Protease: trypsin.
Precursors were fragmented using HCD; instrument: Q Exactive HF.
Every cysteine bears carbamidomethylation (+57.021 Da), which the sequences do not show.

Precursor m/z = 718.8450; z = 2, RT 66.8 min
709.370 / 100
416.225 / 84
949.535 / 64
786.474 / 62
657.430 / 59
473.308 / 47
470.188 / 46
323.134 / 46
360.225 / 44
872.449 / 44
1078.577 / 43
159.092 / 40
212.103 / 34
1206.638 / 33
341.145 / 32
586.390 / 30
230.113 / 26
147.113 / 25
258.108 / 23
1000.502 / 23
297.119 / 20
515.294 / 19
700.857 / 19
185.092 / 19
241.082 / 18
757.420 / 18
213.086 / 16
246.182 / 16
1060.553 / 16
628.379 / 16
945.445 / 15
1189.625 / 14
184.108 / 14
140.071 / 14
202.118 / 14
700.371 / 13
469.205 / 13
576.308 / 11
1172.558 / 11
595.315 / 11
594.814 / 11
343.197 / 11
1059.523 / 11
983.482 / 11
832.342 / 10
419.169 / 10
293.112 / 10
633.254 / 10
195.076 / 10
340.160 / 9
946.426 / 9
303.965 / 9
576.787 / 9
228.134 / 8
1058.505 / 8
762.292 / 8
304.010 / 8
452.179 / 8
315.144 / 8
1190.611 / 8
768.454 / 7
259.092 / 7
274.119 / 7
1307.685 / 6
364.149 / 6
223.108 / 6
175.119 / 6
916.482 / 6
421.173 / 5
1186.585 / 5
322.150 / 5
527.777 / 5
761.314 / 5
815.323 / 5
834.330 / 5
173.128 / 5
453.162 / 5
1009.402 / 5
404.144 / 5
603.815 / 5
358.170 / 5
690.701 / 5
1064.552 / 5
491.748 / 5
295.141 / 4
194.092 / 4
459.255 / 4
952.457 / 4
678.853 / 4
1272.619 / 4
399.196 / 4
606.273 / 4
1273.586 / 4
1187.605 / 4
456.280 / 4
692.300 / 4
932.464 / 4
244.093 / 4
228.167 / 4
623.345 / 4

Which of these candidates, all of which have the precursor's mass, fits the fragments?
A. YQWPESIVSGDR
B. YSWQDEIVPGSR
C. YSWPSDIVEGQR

Choose B, YSWQDEIVPGSR. Match counts for b and y ions: 1 for A, 8 for B and 3 for C.

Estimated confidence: very high, 99%
Explained peaks: 416.225 -> y4 | 872.449 -> y8 | 159.092 -> imm W | 1000.502 -> y9 | 515.294 -> y5 | 757.420 -> y7 | 628.379 -> y6 | 983.482 -> y9-17 | 419.169 -> b3-18 | 223.108 -> a2 | 175.119 -> y1 | 1186.585 -> y10 | 491.748 -> y9-18^2 | 399.196 -> y4-17
Apparently also in the isolation window: QTQEYEALLNVK/2 at m/z 718.38, with 147.113 -> y1 | 230.113 -> b2 | 246.182 -> y2 | 358.170 -> b3 | 360.225 -> y3 | 473.308 -> y4 | 586.390 -> y5 | 657.430 -> y6 | 786.474 -> y7 | 949.535 -> y8 | 1078.577 -> y9 | 1206.638 -> y10 | 1307.685 -> y11